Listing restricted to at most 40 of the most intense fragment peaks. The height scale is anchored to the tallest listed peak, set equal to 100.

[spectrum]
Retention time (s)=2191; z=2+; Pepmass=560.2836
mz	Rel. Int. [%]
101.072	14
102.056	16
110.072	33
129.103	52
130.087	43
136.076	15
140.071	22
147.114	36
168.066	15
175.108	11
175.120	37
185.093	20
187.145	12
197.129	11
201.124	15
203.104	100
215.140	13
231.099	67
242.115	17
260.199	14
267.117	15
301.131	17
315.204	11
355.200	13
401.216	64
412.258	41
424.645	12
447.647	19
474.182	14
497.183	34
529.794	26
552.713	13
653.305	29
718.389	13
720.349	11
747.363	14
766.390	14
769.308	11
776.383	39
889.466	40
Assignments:
ion	m/z
y1	147.114
y2	260.199
y7	776.383
y8	889.466
b2	231.099
y1-H2O	129.103
y1-NH3	130.087
a2	203.104
immonium E	102.056
Best match: TELGDNETIK
Chance of being right: 90%
Modifications: none
Chemical formula: C46H78N12O20
Explained intensity: 40%
Bonds covered: 4 of 9
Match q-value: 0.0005
Taxon: Candida albicans
Stretches of unproven order: T1-E2, G4-T8

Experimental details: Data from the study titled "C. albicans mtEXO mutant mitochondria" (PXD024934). This one is from Candida albicans. The sample: material: isolated mitochondria; extract: FASP trypsin digest. Digestion was done with trypsin. Precursors were fragmented using HCD; instrument: LTQ Orbitrap Elite.